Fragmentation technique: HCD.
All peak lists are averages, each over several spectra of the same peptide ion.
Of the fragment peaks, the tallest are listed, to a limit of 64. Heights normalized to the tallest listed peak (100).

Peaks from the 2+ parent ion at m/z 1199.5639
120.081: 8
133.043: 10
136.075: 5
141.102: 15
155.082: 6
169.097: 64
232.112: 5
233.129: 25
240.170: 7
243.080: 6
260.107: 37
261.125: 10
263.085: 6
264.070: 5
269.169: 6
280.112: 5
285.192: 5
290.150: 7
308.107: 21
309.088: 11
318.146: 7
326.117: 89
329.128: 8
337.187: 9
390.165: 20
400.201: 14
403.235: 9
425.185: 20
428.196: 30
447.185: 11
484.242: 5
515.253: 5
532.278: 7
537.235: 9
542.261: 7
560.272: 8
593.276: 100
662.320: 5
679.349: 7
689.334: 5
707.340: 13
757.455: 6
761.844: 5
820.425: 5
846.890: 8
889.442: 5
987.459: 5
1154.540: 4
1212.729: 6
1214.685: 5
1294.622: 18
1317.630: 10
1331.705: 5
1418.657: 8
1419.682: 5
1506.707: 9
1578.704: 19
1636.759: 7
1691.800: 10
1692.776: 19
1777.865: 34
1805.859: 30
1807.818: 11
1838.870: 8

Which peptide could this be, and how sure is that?
LGPYEFIC[Carbamidomethyl]TGRPDEGIPAVC[Carbamidomethyl]F
Est. probability: 99%

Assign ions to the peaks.
120.081 F immonium, 133.043 C(cam) immonium, 136.075 Y immonium, 141.102 PA-CO internal, 155.082 GP internal, 169.097 PA internal, 232.112 VC[Carbamidomethyl]-CO internal, 233.129 PY-CO internal, 240.170 a3, 260.107 VC[Carbamidomethyl] internal, 261.125 PY internal, 308.107 y2-H2O, 318.146 GPY internal, 326.117 y2, 390.165 PYE internal, 425.185 y3, 428.196 PAVC[Carbamidomethyl] internal, 447.185 GPYE internal, 532.278 a5, 537.235 PYEF internal, 542.261 b5-H2O, 560.272 b5, 593.276 y5, 679.349 a6, 689.334 b6-H2O, 707.340 b6, 820.425 b7, 846.890 b15++, 1294.622 b11, 1317.630 y12, 1506.707 b13, 1578.704 y14, 1691.800 y15, 1692.776 b15, 1777.865 a16, 1805.859 b16, 1838.870 y16

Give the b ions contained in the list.
b5, b6, b7, b11, b13, b15 and b16.